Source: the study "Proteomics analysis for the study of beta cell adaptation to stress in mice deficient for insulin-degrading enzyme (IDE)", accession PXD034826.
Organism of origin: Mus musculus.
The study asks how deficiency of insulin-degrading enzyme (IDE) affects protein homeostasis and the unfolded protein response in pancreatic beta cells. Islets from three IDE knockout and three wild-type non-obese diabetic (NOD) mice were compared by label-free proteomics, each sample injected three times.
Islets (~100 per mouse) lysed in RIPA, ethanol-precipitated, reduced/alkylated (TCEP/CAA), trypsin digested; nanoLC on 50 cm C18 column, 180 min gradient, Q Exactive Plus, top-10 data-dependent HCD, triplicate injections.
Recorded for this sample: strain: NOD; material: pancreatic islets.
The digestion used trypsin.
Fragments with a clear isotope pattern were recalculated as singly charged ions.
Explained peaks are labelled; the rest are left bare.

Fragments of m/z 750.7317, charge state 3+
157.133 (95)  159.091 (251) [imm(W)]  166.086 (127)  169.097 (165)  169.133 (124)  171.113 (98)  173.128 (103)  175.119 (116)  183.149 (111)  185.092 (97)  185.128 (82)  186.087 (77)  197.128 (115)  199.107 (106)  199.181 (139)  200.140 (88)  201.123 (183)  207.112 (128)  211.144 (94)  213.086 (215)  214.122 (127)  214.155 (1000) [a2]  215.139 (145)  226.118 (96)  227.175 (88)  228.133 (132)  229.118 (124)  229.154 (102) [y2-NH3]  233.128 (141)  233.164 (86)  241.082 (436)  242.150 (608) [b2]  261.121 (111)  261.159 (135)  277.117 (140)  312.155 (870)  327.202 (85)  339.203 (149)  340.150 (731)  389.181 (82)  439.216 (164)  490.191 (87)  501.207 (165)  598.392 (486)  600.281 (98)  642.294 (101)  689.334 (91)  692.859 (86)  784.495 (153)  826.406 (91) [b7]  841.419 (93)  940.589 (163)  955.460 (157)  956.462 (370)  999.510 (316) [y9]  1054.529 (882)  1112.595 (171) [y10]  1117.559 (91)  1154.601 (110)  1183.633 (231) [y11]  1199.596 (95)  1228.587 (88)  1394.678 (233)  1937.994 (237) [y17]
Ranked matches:
* [+57.0215]-ALAPTWEQLALGLEHSETVK [35%]
Observed mass: 2249.173 Da